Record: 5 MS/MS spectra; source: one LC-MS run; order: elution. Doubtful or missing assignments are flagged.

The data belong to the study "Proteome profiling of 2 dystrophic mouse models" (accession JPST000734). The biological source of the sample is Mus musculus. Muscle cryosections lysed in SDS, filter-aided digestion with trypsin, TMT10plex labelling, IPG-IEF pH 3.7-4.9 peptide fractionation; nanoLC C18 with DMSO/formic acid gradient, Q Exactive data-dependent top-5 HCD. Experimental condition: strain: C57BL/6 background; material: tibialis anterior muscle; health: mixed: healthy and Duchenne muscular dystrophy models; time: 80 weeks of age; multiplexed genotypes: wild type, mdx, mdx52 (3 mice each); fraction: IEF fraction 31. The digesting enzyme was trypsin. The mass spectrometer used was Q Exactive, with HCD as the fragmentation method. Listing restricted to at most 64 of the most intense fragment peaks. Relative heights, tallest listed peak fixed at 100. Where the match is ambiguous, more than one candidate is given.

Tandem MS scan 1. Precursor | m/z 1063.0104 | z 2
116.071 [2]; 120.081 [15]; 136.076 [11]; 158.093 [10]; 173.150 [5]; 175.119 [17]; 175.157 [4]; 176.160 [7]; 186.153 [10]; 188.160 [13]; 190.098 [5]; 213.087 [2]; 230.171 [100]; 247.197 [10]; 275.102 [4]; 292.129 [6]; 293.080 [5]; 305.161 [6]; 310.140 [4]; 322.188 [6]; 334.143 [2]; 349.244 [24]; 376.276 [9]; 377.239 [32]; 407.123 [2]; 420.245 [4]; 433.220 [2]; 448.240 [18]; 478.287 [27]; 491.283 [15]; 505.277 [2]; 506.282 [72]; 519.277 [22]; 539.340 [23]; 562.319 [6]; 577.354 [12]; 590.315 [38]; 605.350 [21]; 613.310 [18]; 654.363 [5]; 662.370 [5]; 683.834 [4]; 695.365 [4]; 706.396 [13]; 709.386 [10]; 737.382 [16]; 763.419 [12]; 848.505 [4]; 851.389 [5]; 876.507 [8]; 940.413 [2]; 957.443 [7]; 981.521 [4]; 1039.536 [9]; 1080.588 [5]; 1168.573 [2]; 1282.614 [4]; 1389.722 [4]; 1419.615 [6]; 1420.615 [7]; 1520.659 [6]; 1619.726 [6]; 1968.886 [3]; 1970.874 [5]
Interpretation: (tmt)-FEVTGLM(diox)ENTEYQFR
ID confidence: 0.90
Other candidates: nothing close
Matched peaks:
116.071 [2] n/a; 120.081 [15] imm(F); 136.076 [11] imm(Y); 158.093 [10] y1-NH3+; 173.150 [5] n/a; 175.119 [17] y1+; 175.157 [4] n/a; 176.160 [7] n/a; 186.153 [10] n/a; 188.160 [13] n/a; 190.098 [5] n/a; 213.087 [2] n/a; 230.171 [100] intact tag; 247.197 [10] n/a; 275.102 [4] n/a; 292.129 [6] YQ internal; 293.080 [5] M(diox)E internal; 305.161 [6] y2-NH3+; 310.140 [4] n/a; 322.188 [6] y2+; 334.143 [2] GLM(diox) internal; 349.244 [24] a1+; 376.276 [9] n/a; 377.239 [32] b1+; 407.123 [2] M(diox)EN internal; 420.245 [4] n/a; 433.220 [2] y3-NH3+; 448.240 [18] n/a; 478.287 [27] a2+; 491.283 [15] n/a; 505.277 [2] n/a; 506.282 [72] b2+; 519.277 [22] n/a; 539.340 [23] n/a; 562.319 [6] n/a; 577.354 [12] a3+; 590.315 [38] n/a; 605.350 [21] b3+; 613.310 [18] y4+; 654.363 [5] n/a; 662.370 [5] n/a; 683.834 [4] n/a; 695.365 [4] n/a; 706.396 [13] b4+; 709.386 [10] n/a; 737.382 [16] n/a; 763.419 [12] b5+; 848.505 [4] a6+; 851.389 [5] n/a; 876.507 [8] b6+; 940.413 [2] y7-NH3+; 957.443 [7] y7+; 981.521 [4] n/a; 1039.536 [9] b7+; 1080.588 [5] n/a; 1168.573 [2] b8+; 1282.614 [4] b9+; 1389.722 [4] n/a; 1419.615 [6] y11+; 1420.615 [7] y11+ iso1; 1520.659 [6] y12+; 1619.726 [6] y13+; 1968.886 [3] n/a; 1970.874 [5] n/a

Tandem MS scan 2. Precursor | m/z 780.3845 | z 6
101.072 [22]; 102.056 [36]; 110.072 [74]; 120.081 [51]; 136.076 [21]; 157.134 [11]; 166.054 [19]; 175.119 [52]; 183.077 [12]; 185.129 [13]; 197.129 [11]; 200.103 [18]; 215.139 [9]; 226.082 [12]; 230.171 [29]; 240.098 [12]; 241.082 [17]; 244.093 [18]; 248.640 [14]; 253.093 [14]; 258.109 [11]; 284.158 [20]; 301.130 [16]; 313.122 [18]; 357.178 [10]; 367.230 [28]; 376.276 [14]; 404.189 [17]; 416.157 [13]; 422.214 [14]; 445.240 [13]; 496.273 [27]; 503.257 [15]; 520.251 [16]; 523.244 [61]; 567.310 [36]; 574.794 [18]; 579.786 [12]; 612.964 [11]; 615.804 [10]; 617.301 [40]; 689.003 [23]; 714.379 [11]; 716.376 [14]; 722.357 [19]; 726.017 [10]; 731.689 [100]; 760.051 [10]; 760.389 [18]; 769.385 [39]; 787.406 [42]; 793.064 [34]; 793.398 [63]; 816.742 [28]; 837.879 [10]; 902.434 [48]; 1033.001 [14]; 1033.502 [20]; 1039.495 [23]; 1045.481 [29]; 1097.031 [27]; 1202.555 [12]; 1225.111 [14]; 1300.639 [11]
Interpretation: (tmt)-HEAFESDLAAHQDRVEQIAAIAQELNELDYHDAVNVNDR selected as M+2
ID confidence: 0.85
Other candidates: (tmt)-HEAFESDLAAHQDRVEQIAAIAQELN(deam)ELDYHDAVNVNDR selected as M+1 - 0.10
Matched peaks (first sequence):
101.072 [22] imm(Q); 102.056 [36] imm(E); 110.072 [74] imm(H); 120.081 [51] imm(F); 136.076 [21] imm(Y); 157.134 [11] LA-CO internal; 166.054 [19] n/a; 175.119 [52] y1+; 183.077 [12] n/a; 185.129 [13] LA internal; 197.129 [11] n/a; 200.103 [18] AQ internal; 215.139 [9] n/a; 226.082 [12] n/a; 230.171 [29] intact tag; 240.098 [12] EQ-H2O internal; 241.082 [17] n/a; 244.093 [18] QD internal; 248.640 [14] b2++; 253.093 [14] HD internal; 258.109 [11] EQ internal; 284.158 [20] b3++; 301.130 [16] YH internal; 313.122 [18] n/a; 357.178 [10] VEQ internal; 367.230 [28] b1+; 376.276 [14] n/a; 404.189 [17] y3+; 416.157 [13] DYH internal; 422.214 [14] b5++; 445.240 [13] n/a; 496.273 [27] b2+; 503.257 [15] y4+; 520.251 [16] y9++; 523.244 [61] b7++; 567.310 [36] b3+; 574.794 [18] n/a; 579.786 [12] b8++; 612.964 [11] b14+++; 615.804 [10] n/a; 617.301 [40] y5+; 689.003 [23] b16+++; 714.379 [11] b4+; 716.376 [14] y6+; 722.357 [19] n/a; 726.017 [10] n/a; 731.689 [100] b17+++; 760.051 [10] n/a; 760.389 [18] n/a; 769.385 [39] b18+++; 787.406 [42] y7+; 793.064 [34] b19+++; 793.398 [63] b19+++ iso1; 816.742 [28] b20+++; 837.879 [10] n/a; 902.434 [48] y8+; 1033.001 [14] b16++; 1033.502 [20] b16++ iso1; 1039.495 [23] y9+; 1045.481 [29] b7+; 1097.031 [27] b17++; 1202.555 [12] y10+; 1225.111 [14] n/a; 1300.639 [11] b10+

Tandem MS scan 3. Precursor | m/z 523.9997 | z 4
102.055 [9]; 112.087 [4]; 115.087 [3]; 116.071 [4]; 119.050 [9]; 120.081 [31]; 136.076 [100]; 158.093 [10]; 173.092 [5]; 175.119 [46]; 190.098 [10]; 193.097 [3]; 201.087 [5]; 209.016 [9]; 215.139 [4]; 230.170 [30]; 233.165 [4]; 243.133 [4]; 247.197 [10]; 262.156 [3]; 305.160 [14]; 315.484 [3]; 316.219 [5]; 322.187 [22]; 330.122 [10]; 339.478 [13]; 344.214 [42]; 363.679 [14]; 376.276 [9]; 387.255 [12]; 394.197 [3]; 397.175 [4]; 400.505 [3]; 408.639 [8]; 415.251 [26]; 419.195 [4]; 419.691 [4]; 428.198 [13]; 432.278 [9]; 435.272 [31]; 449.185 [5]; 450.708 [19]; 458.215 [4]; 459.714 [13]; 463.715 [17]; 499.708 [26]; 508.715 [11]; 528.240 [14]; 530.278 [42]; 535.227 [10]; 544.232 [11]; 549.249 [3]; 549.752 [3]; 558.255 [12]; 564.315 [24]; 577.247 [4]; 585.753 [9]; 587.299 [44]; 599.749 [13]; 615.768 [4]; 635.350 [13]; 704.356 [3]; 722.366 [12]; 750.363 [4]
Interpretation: (tmt)-NADGYIDAEELAEIFR + a calcium ion in place of two protons (+37.947 Da) (site open)
ID confidence: 0.90
Other candidates: nothing close
Matched peaks:
102.055 [9] imm(E); 112.087 [4] imm(R-NH3); 115.087 [3] n/a; 116.071 [4] n/a; 119.050 [9] n/a; 120.081 [31] imm(F); 136.076 [100] imm(Y); 158.093 [10] y1-NH3+; 173.092 [5] AE-CO internal; 175.119 [46] y1+; 190.098 [10] n/a; 193.097 [3] n/a; 201.087 [5] AE internal; 209.016 [9] n/a; 215.139 [4] EI-CO internal; 230.170 [30] intact tag; 233.165 [4] n/a; 243.133 [4] EI internal; 247.197 [10] n/a; 262.156 [3] n/a; 305.160 [14] y2-NH3+; 315.484 [3] n/a; 316.219 [5] a1+; 322.187 [22] y2+; 330.122 [10] n/a; 339.478 [13] n/a; 344.214 [42] b1+; 363.679 [14] n/a; 376.276 [9] n/a; 387.255 [12] a2+; 394.197 [3] n/a; 397.175 [4] n/a; 400.505 [3] n/a; 408.639 [8] n/a; 415.251 [26] b2+; 419.195 [4] n/a; 419.691 [4] n/a; 428.198 [13] n/a; 432.278 [9] n/a; 435.272 [31] y3+; 449.185 [5] n/a; 450.708 [19] n/a; 458.215 [4] y7++; 459.714 [13] n/a; 463.715 [17] n/a; 499.708 [26] n/a; 508.715 [11] n/a; 528.240 [14] n/a; 530.278 [42] b3+; 535.227 [10] n/a; 544.232 [11] n/a; 549.249 [3] y9-H2O++; 549.752 [3] y9-H2O++ iso1; 558.255 [12] y9++; 564.315 [24] y4+; 577.247 [4] n/a; 585.753 [9] n/a; 587.299 [44] b4+; 599.749 [13] n/a; 615.768 [4] y10++; 635.350 [13] y5+; 704.356 [3] n/a; 722.366 [12] a5+; 750.363 [4] b5+

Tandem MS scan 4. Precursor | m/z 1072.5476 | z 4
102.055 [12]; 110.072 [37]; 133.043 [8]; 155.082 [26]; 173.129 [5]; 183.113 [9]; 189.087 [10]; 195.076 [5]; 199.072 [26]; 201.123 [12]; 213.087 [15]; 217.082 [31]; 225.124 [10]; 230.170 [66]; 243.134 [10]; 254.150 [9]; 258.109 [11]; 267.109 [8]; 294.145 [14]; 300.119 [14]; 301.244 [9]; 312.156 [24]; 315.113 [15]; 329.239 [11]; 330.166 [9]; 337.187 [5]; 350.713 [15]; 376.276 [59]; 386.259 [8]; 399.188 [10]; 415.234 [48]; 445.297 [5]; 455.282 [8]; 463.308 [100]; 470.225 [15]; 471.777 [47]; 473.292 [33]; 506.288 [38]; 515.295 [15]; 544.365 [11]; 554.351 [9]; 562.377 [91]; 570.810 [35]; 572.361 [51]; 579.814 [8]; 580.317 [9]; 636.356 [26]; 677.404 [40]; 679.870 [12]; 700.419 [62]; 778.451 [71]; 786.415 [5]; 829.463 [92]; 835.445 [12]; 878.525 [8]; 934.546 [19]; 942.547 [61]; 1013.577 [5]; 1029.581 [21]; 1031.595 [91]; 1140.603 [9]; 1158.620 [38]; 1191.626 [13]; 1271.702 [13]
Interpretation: (tmt)-VGSVQELSELSETVLETLHDAM(ox)HETLC(cam)PGVTDVSK(tmt) selected as M+2
ID confidence: 0.90
Other candidates: nothing close
Matched peaks:
102.055 [12] imm(E); 110.072 [37] imm(H); 133.043 [8] imm(C(cam)); 155.082 [26] PG internal; 173.129 [5] LS-CO internal; 183.113 [9] LS-H2O internal; 189.087 [10] SE-CO internal; 195.076 [5] n/a; 199.072 [26] SE-H2O internal; 201.123 [12] LS internal; 213.087 [15] n/a; 217.082 [31] SE internal; 225.124 [10] EL-H2O internal; 230.170 [66] intact tag; 243.134 [10] EL internal; 254.150 [9] PGV internal; 258.109 [11] QE internal; 267.109 [8] HE internal; 294.145 [14] n/a; 300.119 [14] n/a; 301.244 [9] a1+; 312.156 [24] ELS-H2O internal; 315.113 [15] C(cam)PG internal; 329.239 [11] b1+; 330.166 [9] ELS internal; 337.187 [5] n/a; 350.713 [15] n/a; 376.276 [59] y1+; 386.259 [8] b2+; 399.188 [10] n/a; 415.234 [48] n/a; 445.297 [5] a3+; 455.282 [8] b3-H2O+; 463.308 [100] y2+; 470.225 [15] PGVTD internal; 471.777 [47] n/a; 473.292 [33] b3+; 506.288 [38] n/a; 515.295 [15] n/a; 544.365 [11] y3-H2O+; 554.351 [9] b4-H2O+; 562.377 [91] y3+; 570.810 [35] n/a; 572.361 [51] b4+; 579.814 [8] n/a; 580.317 [9] n/a; 636.356 [26] n/a; 677.404 [40] y4+; 679.870 [12] n/a; 700.419 [62] b5+; 778.451 [71] y5+; 786.415 [5] n/a; 829.463 [92] b6+; 835.445 [12] n/a; 878.525 [8] n/a; 934.546 [19] y7+; 942.547 [61] b7+; 1013.577 [5] y8-H2O+; 1029.581 [21] b8+; 1031.595 [91] y8+; 1140.603 [9] b9-H2O+; 1158.620 [38] b9+; 1191.626 [13] y9+; 1271.702 [13] b10+

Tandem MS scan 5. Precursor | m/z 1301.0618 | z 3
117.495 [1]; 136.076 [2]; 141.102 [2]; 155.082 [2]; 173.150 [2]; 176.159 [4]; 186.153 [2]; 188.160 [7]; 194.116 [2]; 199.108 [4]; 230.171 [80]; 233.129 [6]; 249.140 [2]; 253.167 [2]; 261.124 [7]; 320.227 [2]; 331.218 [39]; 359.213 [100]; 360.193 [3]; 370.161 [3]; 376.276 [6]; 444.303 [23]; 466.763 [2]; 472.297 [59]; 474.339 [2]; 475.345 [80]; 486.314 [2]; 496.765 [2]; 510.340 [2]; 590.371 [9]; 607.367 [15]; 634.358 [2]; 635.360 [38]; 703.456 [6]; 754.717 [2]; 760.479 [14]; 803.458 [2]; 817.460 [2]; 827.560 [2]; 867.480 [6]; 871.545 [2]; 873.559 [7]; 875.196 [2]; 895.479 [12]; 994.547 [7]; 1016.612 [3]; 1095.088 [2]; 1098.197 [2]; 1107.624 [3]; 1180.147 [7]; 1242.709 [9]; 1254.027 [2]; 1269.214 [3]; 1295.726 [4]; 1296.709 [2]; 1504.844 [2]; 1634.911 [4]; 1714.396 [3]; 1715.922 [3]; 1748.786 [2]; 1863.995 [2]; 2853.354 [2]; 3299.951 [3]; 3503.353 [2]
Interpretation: (tmt)-EIYPYVIQELRPTLNELGISTPEE(me)LGLDK(tmt)V
ID confidence: 0.80
Other candidates: (tmt)-EIYPYVIQELRPTLNELGISTPE(me)ELGLDK(tmt)V - 0.05
Matched peaks (first sequence):
117.495 [1] n/a; 136.076 [2] imm(Y); 141.102 [2] n/a; 155.082 [2] n/a; 173.150 [2] n/a; 176.159 [4] n/a; 186.153 [2] n/a; 188.160 [7] n/a; 194.116 [2] n/a; 199.108 [4] PT internal; 230.171 [80] intact tag; 233.129 [6] YP-CO internal; 249.140 [2] n/a; 253.167 [2] n/a; 261.124 [7] YP internal; 320.227 [2] n/a; 331.218 [39] a1+; 359.213 [100] b1+; 360.193 [3] PYV internal; 370.161 [3] PEE(me) internal; 376.276 [6] n/a; 444.303 [23] a2+; 466.763 [2] n/a; 472.297 [59] b2+; 474.339 [2] n/a; 475.345 [80] y2+; 486.314 [2] n/a; 496.765 [2] n/a; 510.340 [2] n/a; 590.371 [9] y3+; 607.367 [15] a3+; 634.358 [2] n/a; 635.360 [38] b3+; 703.456 [6] y4+; 754.717 [2] n/a; 760.479 [14] y5+; 803.458 [2] n/a; 817.460 [2] b11++; 827.560 [2] n/a; 867.480 [6] a5+; 871.545 [2] n/a; 873.559 [7] y6+; 875.196 [2] n/a; 895.479 [12] b5+; 994.547 [7] b6+; 1016.612 [3] y7+; 1095.088 [2] n/a; 1098.197 [2] n/a; 1107.624 [3] b7+; 1180.147 [7] n/a; 1242.709 [9] y9+; 1254.027 [2] n/a; 1269.214 [3] y21++; 1295.726 [4] n/a; 1296.709 [2] n/a; 1504.844 [2] n/a; 1634.911 [4] n/a; 1714.396 [3] n/a; 1715.922 [3] n/a; 1748.786 [2] n/a; 1863.995 [2] n/a; 2853.354 [2] n/a; 3299.951 [3] n/a; 3503.353 [2] n/a